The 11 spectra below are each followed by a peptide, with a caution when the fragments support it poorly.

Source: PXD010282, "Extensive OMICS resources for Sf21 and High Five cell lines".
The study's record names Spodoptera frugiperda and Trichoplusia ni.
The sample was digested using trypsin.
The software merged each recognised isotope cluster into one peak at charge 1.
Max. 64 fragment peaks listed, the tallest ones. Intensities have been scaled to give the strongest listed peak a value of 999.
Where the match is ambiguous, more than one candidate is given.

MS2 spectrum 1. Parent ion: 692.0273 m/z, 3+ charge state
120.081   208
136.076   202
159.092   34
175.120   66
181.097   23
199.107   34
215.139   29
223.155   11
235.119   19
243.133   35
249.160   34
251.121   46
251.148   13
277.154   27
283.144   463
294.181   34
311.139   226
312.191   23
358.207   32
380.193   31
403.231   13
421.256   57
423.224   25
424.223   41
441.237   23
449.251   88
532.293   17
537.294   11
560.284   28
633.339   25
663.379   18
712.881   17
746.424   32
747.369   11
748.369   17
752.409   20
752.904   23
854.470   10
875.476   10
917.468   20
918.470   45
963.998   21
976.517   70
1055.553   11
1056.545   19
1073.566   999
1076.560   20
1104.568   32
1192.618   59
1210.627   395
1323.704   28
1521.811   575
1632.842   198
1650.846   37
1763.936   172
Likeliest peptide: FYLEPTIHPTEIMVIDR (firm)
Modifications: none
Formula: C96H148N22O27S
Error: -0.2 ppm
Order not fixed by the main ion series: M13-V14, I15-D16
Explained peaks:
120.081   208 imm(F)
136.076   202 imm(Y)
159.092   34 none
175.120   66 y1
181.097   23 PT-H2O internal
199.107   34 PT internal
215.139   29 TI internal
223.155   11 IH-CO internal
235.119   19 HP internal
243.133   35 LE internal
249.160   34 YL-CO internal
251.121   46 none
251.148   13 IH internal
277.154   27 YL internal
283.144   463 a2
294.181   34 PTI-H2O internal
311.139   226 b2
312.191   23 PTI internal
358.207   32 none
380.193   31 none
403.231   13 y3
421.256   57 none
423.224   25 none
424.223   41 b3
441.237   23 LEPT internal
449.251   88 PTIH internal
532.293   17 none
537.294   11 y9^2
560.284   28 none
633.339   25 y5
663.379   18 none
712.881   17 y12^2
746.424   32 y6
747.369   11 none
748.369   17 none
752.409   20 y13-H2O^2
752.904   23 y13-NH3^2
854.470   10 none
875.476   10 y7
917.468   20 none
918.470   45 none
963.998   21 y16^2
976.517   70 y8
1055.553   11 y9-H2O
1056.545   19 y9-NH3
1073.566   999 y9
1076.560   20 none
1104.568   32 none
1192.618   59 y10-H2O
1210.627   395 y10
1323.704   28 y11
1521.811   575 y13
1632.842   198 y14-H2O
1650.846   37 y14
1763.936   172 y15

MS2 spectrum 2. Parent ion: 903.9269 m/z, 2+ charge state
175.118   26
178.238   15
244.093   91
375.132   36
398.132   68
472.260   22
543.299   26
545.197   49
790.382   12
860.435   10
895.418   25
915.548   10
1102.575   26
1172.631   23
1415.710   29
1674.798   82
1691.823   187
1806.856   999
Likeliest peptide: DQMMEQEELIAGTRR (good)
Modifications: none
Formula: C72H123N23O27S2
Error: -0.4 ppm
Order not fixed by the main ion series: M4-E5, Q6-E7, E8-R14
Explained peaks:
175.118   26 y1
178.238   15 none
244.093   91 b2
375.132   36 b3
398.132   68 none
472.260   22 y4-NH3
543.299   26 y5-NH3
545.197   49 none
790.382   12 none
860.435   10 none
895.418   25 p-NH3^2
915.548   10 y8
1102.575   26 none
1172.631   23 y10
1415.710   29 y12-NH3
1674.798   82 y14-NH3
1691.823   187 y14
1806.856   999 none

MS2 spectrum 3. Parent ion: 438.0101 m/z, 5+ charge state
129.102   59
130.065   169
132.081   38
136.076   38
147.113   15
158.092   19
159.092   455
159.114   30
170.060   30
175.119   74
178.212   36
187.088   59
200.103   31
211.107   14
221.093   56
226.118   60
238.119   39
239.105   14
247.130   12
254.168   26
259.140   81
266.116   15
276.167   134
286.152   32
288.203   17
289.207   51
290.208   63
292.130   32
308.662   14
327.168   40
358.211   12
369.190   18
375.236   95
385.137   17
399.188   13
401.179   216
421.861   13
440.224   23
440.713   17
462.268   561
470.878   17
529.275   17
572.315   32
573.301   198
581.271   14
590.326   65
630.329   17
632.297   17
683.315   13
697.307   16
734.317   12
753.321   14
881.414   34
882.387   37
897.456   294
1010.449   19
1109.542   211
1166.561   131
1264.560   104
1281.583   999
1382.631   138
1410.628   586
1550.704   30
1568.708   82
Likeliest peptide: REDKPRDPDGDEWQSVTR (firm)
Modifications: none
Formula: C90H140N30O34
Error: -0.3 ppm
Order not fixed by the main ion series: R1-E2, P5-D7, P8-D9
Explained peaks:
129.102   59 none
130.065   169 none
132.081   38 none
136.076   38 none
147.113   15 none
158.092   19 y1-NH3
159.092   455 imm(W)
159.114   30 none
170.060   30 none
175.119   74 y1
178.212   36 none
187.088   59 none
200.103   31 none
211.107   14 none
221.093   56 none
226.118   60 none
238.119   39 none
239.105   14 none
247.130   12 none
254.168   26 none
259.140   81 y2-NH3
266.116   15 none
276.167   134 y2
286.152   32 b2
288.203   17 none
289.207   51 none
290.208   63 none
292.130   32 none
308.662   14 none
327.168   40 none
358.211   12 y3-NH3
369.190   18 PRD internal
375.236   95 y3
385.137   17 DPDG internal
399.188   13 none
401.179   216 b3
421.861   13 none
440.224   23 b7-H2O^2
440.713   17 b7-NH3^2
462.268   561 y4
470.878   17 b12^3
529.275   17 b4
572.315   32 y5-H2O
573.301   198 y5-NH3
581.271   14 PRDPD internal
590.326   65 y5
630.329   17 none
632.297   17 b11-H2O^2
683.315   13 none
697.307   16 b12-NH3^2
734.317   12 none
753.321   14 none
881.414   34 none
882.387   37 none
897.456   294 b7
1010.449   19 none
1109.542   211 b9
1166.561   131 b10
1264.560   104 b11-NH3
1281.583   999 b11
1382.631   138 a12
1410.628   586 b12
1550.704   30 none
1568.708   82 none

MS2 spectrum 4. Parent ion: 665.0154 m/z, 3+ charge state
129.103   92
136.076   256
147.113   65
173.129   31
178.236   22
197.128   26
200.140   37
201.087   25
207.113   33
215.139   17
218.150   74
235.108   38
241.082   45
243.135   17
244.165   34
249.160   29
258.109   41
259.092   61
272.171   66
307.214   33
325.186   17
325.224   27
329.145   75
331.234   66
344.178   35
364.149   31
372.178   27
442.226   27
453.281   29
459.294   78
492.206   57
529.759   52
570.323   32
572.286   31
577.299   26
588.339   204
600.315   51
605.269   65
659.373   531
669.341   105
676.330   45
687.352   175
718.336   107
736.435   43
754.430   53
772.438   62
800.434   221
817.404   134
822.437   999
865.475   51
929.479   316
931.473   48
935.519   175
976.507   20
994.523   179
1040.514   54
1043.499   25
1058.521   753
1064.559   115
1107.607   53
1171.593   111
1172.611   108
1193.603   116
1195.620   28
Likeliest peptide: KPVQM[Oxidation]SIEEIYAEQLAK (firm)
Modifications: oxidation on M5
Formula: C88H145N21O29S
Error: +0.3 ppm
Order not fixed by the main ion series: K1-V3
Explained peaks:
129.103   92 y1-H2O
136.076   256 imm(Y)
147.113   65 y1
173.129   31 none
178.236   22 none
197.128   26 PV internal
200.140   37 y2-H2O
201.087   25 AE internal
207.113   33 YA-CO internal
215.139   17 IE-CO internal
218.150   74 y2
235.108   38 YA internal
241.082   45 EE-H2O internal
243.135   17 IE internal
244.165   34 none
249.160   29 none
258.109   41 EQ internal
259.092   61 EE internal
272.171   66 none
307.214   33 b3-H2O
325.186   17 PVQ internal
325.224   27 b3
329.145   75 AEQ internal
331.234   66 y3
344.178   35 b6^2
364.149   31 YAE internal
372.178   27 IEE internal
442.226   27 none
453.281   29 b4
459.294   78 y4
492.206   57 YAEQ internal
529.759   52 b9^2
570.323   32 y5-H2O
572.286   31 none
577.299   26 b10-H2O^2
588.339   204 y5
600.315   51 b5
605.269   65 none
659.373   531 y6
669.341   105 b6-H2O
676.330   45 none
687.352   175 b6
718.336   107 none
736.435   43 b7-CH4SO
754.430   53 none
772.438   62 a7
800.434   221 b7
817.404   134 none
822.437   999 y7
865.475   51 b8-CH4SO
929.479   316 b8
931.473   48 none
935.519   175 y8
976.507   20 none
994.523   179 b9-CH4SO
1040.514   54 b9-H2O
1043.499   25 none
1058.521   753 b9
1064.559   115 y9
1107.607   53 b10-CH4SO
1171.593   111 b10
1172.611   108 none
1193.603   116 y10
1195.620   28 none

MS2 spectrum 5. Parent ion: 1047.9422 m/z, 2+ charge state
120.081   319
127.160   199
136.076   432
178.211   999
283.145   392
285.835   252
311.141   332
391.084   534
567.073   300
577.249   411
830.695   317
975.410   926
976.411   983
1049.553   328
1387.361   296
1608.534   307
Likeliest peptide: FYYTDIWMPWDEADDK (tentative)
Explained peaks:
120.081   319 imm(F)
127.160   199 none
136.076   432 imm(Y)
178.211   999 none
283.145   392 a2
285.835   252 none
311.141   332 b2
391.084   534 none
567.073   300 none
577.249   411 y5
830.695   317 none
975.410   926 y8
976.411   983 y8 isotope
1049.553   328 none
1387.361   296 none
1608.534   307 none

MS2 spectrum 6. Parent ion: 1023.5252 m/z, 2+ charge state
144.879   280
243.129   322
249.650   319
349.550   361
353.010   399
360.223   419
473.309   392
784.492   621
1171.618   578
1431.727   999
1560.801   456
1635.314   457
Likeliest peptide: VATTLEMEGSENPTLLNVK (good)
Modifications: none
Formula: C87H148N22O32S
Error: +0.4 ppm
Order not fixed by the main ion series: V1-E6, M7-E8, G9-N12, P13-L15, N17-K19
Explained peaks:
144.879   280 none
243.129   322 none
249.650   319 none
349.550   361 none
353.010   399 none
360.223   419 y3
473.309   392 y4
784.492   621 y7
1171.618   578 y11
1431.727   999 y13
1560.801   456 none
1635.314   457 none

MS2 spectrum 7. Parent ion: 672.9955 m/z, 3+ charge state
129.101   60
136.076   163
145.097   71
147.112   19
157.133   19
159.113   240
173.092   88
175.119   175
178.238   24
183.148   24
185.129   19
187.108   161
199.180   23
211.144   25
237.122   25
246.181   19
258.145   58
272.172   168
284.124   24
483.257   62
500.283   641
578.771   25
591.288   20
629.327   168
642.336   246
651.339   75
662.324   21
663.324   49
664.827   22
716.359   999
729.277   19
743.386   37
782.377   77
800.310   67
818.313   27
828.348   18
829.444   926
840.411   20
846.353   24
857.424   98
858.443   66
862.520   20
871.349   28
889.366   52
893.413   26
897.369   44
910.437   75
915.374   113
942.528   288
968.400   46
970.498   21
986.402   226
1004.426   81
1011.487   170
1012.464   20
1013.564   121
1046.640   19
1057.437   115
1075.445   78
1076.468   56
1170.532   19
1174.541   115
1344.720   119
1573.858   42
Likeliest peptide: SVATEEDGGSAAILSEPLDR (firm)
Modifications: none
Formula: C83H137N23O35
Error: -0.0 ppm
Order not fixed by the main ion series: S1-V2, T4-G9, S10-A11, P17-D19
Explained peaks:
129.101   60 none
136.076   163 none
145.097   71 AT-CO internal
147.112   19 none
157.133   19 AI-CO internal
159.113   240 a2
173.092   88 AT internal
175.119   175 y1
178.238   24 none
183.148   24 PL-CO internal
185.129   19 AI internal
187.108   161 b2
199.180   23 none
211.144   25 PL internal
237.122   25 none
246.181   19 none
258.145   58 b3
272.172   168 none
284.124   24 none
483.257   62 y4-NH3
500.283   641 y4
578.771   25 none
591.288   20 none
629.327   168 y5
642.336   246 none
651.339   75 none
662.324   21 none
663.324   49 none
664.827   22 none
716.359   999 y6
729.277   19 none
743.386   37 none
782.377   77 none
800.310   67 none
818.313   27 none
828.348   18 none
829.444   926 y7
840.411   20 none
846.353   24 b9
857.424   98 none
858.443   66 none
862.520   20 none
871.349   28 none
889.366   52 none
893.413   26 none
897.369   44 none
910.437   75 none
915.374   113 b10-H2O
942.528   288 y8
968.400   46 none
970.498   21 none
986.402   226 b11-H2O
1004.426   81 b11
1011.487   170 none
1012.464   20 none
1013.564   121 y9
1046.640   19 none
1057.437   115 b12-H2O
1075.445   78 none
1076.468   56 none
1170.532   19 b13-H2O
1174.541   115 none
1344.720   119 none
1573.858   42 none

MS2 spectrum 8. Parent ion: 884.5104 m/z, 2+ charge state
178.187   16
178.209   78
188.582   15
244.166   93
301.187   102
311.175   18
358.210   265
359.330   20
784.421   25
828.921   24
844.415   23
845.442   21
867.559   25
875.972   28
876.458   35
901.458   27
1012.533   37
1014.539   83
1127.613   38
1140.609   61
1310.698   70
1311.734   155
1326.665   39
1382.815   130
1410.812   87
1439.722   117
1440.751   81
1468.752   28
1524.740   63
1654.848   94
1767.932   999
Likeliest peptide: RLQFSPDGLLLAVPGGK (good)
Modifications: none
Formula: C81H134N22O22
Error: +1.1 ppm
Order not fixed by the main ion series: R1-D7, L11-A12, P14-K17
Explained peaks:
178.187   16 none
178.209   78 none
188.582   15 none
244.166   93 none
301.187   102 none
311.175   18 none
358.210   265 y4
359.330   20 none
784.421   25 none
828.921   24 none
844.415   23 b7
845.442   21 none
867.559   25 y9
875.972   28 none
876.458   35 none
901.458   27 b8
1012.533   37 none
1014.539   83 b9
1127.613   38 b10
1140.609   61 none
1310.698   70 none
1311.734   155 b12
1326.665   39 none
1382.815   130 a13
1410.812   87 b13
1439.722   117 none
1440.751   81 none
1468.752   28 none
1524.740   63 none
1654.848   94 none
1767.932   999 none

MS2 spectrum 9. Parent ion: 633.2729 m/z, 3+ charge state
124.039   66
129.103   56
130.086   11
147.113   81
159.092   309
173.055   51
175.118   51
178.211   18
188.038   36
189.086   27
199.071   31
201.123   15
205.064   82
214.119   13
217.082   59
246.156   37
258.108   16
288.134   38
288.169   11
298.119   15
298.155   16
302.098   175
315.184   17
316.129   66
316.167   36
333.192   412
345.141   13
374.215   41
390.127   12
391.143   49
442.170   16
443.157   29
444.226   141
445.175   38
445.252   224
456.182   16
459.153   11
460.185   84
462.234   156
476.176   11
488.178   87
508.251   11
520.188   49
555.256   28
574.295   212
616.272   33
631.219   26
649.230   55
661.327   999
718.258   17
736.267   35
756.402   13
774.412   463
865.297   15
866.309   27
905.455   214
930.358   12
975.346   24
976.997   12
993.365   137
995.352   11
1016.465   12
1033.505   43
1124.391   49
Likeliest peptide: GM[Oxidation]WEESEQMLSEAQAR (firm)
Modifications: oxidation on M2
Formula: C77H120N22O30S2
Error: -0.7 ppm
Order not fixed by the main ion series: G1-M2
Explained peaks:
124.039   66 none
129.103   56 none
130.086   11 none
147.113   81 none
159.092   309 imm(W)
173.055   51 none
175.118   51 y1
178.211   18 none
188.038   36 none
189.086   27 ES-CO internal
199.071   31 ES-H2O internal
201.123   15 LS internal
205.064   82 b2
214.119   13 none
217.082   59 ES internal
246.156   37 y2
258.108   16 EQ internal
288.134   38 WE-CO internal
288.169   11 none
298.119   15 WE-H2O internal
298.155   16 none
302.098   175 none
315.184   17 none
316.129   66 WE internal
316.167   36 none
333.192   412 none
345.141   13 SEQ internal
374.215   41 y3
390.127   12 none
391.143   49 b3
442.170   16 none
443.157   29 none
444.226   141 y8-H2O^2
445.175   38 WEE internal
445.252   224 y4
456.182   16 none
459.153   11 none
460.185   84 none
462.234   156 none
476.176   11 none
488.178   87 none
508.251   11 y9-H2O^2
520.188   49 b4
555.256   28 none
574.295   212 y5
616.272   33 none
631.219   26 b5-H2O
649.230   55 b5
661.327   999 y6
718.258   17 b6-H2O
736.267   35 b6
756.402   13 y7-H2O
774.412   463 y7
865.297   15 b7
866.309   27 none
905.455   214 y8
930.358   12 none
975.346   24 b8-H2O
976.997   12 none
993.365   137 b8
995.352   11 none
1016.465   12 none
1033.505   43 y9
1124.391   49 none

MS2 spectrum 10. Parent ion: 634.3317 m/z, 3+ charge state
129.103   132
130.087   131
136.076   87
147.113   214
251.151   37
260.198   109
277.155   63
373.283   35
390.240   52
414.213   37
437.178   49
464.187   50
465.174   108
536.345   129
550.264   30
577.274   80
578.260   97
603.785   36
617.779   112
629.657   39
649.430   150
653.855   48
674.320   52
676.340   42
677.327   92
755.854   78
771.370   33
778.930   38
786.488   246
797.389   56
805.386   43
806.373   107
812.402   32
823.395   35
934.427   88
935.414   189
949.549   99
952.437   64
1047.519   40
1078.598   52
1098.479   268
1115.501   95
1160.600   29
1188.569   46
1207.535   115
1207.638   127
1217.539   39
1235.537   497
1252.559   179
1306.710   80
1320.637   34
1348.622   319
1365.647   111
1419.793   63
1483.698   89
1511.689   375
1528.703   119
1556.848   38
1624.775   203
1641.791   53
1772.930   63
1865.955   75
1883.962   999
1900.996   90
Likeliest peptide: QSEHLVEEYHIYLLK (firm)
Modifications: none
Formula: C88H133N21O26
Error: +0.1 ppm
Order not fixed by the main ion series: S2-E3
Explained peaks:
129.103   132 y1-H2O
130.087   131 y1-NH3
136.076   87 imm(Y)
147.113   214 y1
251.151   37 HL internal
260.198   109 y2
277.155   63 IY internal
373.283   35 y3
390.240   52 IYL internal
414.213   37 YHI internal
437.178   49 none
464.187   50 b4-H2O
465.174   108 b4-NH3
536.345   129 y4
550.264   30 none
577.274   80 b5-H2O
578.260   97 b5-NH3
603.785   36 none
617.779   112 b10-H2O^2
629.657   39 none
649.430   150 y5
653.855   48 y10^2
674.320   52 b11-H2O^2
676.340   42 b6-H2O
677.327   92 b6-NH3
755.854   78 b12-H2O^2
771.370   33 none
778.930   38 y12^2
786.488   246 y6
797.389   56 none
805.386   43 b7-H2O
806.373   107 b7-NH3
812.402   32 b13-H2O^2
823.395   35 b7
934.427   88 b8-H2O
935.414   189 b8-NH3
949.549   99 y7
952.437   64 b8
1047.519   40 none
1078.598   52 y8
1098.479   268 b9-NH3
1115.501   95 b9
1160.600   29 none
1188.569   46 none
1207.535   115 none
1207.638   127 y9
1217.539   39 none
1235.537   497 b10-NH3
1252.559   179 b10
1306.710   80 y10
1320.637   34 none
1348.622   319 b11-NH3
1365.647   111 b11
1419.793   63 y11
1483.698   89 none
1511.689   375 b12-NH3
1528.703   119 b12
1556.848   38 y12
1624.775   203 b13-NH3
1641.791   53 b13
1772.930   63 y14
1865.955   75 none
1883.962   999 none
1900.996   90 p

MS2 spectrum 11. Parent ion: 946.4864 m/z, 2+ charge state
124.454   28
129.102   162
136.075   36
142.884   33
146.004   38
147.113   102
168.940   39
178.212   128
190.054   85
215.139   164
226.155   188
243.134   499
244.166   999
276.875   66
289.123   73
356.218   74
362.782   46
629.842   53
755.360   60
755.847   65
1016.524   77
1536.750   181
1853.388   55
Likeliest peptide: LEIYDNKDEVSTGAIPK (good)
Modifications: none
Formula: C83H134N20O30
Error: +0.4 ppm
Order not fixed by the main ion series: L1-E2, Y4-D5, N6-K7, D8-I15
Explained peaks:
124.454   28 none
129.102   162 y1-H2O
136.075   36 imm(Y)
142.884   33 none
146.004   38 none
147.113   102 y1
168.940   39 none
178.212   128 none
190.054   85 none
215.139   164 a2
226.155   188 y2-H2O
243.134   499 b2
244.166   999 y2
276.875   66 none
289.123   73 none
356.218   74 b3
362.782   46 none
629.842   53 y12^2
755.360   60 none
755.847   65 none
1016.524   77 y10
1536.750   181 y14
1853.388   55 none